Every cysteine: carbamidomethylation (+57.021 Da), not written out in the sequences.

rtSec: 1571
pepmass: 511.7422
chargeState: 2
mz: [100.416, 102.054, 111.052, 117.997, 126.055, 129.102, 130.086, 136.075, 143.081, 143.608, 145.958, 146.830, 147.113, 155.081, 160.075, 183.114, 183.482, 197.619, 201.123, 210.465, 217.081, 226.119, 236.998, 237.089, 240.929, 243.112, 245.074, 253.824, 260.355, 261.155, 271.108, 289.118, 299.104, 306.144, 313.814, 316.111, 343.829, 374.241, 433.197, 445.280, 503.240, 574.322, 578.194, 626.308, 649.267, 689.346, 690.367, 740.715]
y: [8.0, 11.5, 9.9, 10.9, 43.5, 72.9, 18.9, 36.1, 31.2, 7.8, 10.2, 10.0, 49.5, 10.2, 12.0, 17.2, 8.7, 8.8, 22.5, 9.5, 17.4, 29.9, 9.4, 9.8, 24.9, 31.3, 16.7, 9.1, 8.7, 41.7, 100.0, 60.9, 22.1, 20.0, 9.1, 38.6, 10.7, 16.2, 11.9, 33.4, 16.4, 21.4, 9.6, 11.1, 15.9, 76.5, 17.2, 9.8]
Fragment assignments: 102.054 = immonium E | 129.102 = y1-H2O+ | 130.086 = y1-NH3+ | 136.075 = immonium Y | 143.081 = a1+ | 147.113 = y1+ | 261.155 = y2+ | 306.144 = a2+ | 374.241 = y3+ | 445.280 = y4+ | 574.322 = y5+ | 689.346 = y6+
Plausible peptides: {"[Acetyl]-QYDEALNK": "99%"}
Monoisotopic mass: 1021.4716 Da; Precursor mass error: -1.8 ppm; Share of listed intensity explained: 39%; Bond coverage: 6 of 7; Taxon: Homo sapiens; Observed mass: 1021.470 Da; Residues whose order the peaks leave open: Q1-Y2

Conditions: The analysed material came from Homo sapiens. For digestion, trypsin was used. Fragmentation technique: HCD.